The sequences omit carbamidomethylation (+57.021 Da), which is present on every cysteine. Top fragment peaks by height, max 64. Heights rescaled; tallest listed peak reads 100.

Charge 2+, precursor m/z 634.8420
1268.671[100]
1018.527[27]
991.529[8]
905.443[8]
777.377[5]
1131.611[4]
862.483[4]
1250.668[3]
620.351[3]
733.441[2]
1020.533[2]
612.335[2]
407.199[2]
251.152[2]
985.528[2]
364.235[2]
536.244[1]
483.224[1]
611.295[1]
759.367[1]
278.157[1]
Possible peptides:
1. HILQQLEEMK: very strong, 99%
Modifications: none
Elemental formula: C55H93N15O17S
Monoisotopic mass: 1267.6595 Da
Explained intensity: 94%
Backbone bonds with an ion: 8 of 9
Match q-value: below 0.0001
Taxon: Phytophthora nicotianae
Neutral mass: 1267.669 Da
Residues whose order the peaks leave open: M9-K10
Marked peaks: 251.152 b2, 278.157 y2, 364.235 b3, 407.199 y3, 536.244 y4, 620.351 b5, 733.441 b6, 759.367 y6-H2O, 777.377 y6, 862.483 b7, 905.443 y7, 991.529 b8, 1018.527 y8, 1131.611 y9, 1268.671 precursor

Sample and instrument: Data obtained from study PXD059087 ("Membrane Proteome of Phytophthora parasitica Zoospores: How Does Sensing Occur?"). Taxon: Phytophthora nicotianae. Sample details: material: zoospore flagella membrane fraction; time: zoospore stage; medium: V8 liquid medium, then 2% water agar for 7 days, zoospores released in water; extract: membrane-enriched (Mem-PER), SDS-PAGE gel band in-gel tryptic digest. Proteolysis was carried out with trypsin. Instrument for these spectra: timsTOF Pro.